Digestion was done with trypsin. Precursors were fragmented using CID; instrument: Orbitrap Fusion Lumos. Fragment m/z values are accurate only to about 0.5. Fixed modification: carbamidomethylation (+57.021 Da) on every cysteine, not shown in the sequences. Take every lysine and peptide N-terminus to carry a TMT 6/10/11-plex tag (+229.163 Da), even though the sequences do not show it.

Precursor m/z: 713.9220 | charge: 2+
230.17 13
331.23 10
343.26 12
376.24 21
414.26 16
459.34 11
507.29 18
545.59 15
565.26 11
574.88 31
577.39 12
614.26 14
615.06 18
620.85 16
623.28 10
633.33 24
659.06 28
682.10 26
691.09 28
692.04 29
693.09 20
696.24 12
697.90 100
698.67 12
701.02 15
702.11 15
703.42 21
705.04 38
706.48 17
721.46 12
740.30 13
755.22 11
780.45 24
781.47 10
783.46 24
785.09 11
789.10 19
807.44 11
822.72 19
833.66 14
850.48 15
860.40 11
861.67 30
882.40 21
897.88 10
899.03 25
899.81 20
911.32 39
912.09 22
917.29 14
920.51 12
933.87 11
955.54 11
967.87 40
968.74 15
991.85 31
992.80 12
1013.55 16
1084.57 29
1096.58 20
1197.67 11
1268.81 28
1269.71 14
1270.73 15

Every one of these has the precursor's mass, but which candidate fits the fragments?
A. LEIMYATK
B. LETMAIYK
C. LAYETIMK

The answer is LAYETIMK, option C. A count of matched b and y ions gives 4 for A, 4 for B and 13 for C.

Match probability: 0.99
Fragment assignments: precursor-H2O 2+ at 705.04, y7 at 1084.57, y4-H2O at 703.42, y1 at 376.24, y2 at 507.29, b4 at 706.48, y6 at 1013.55, b2 at 414.26, y5 at 850.48, y4 at 721.46, b1 at 343.26, b3 at 577.39, b6 at 920.51, b5 at 807.44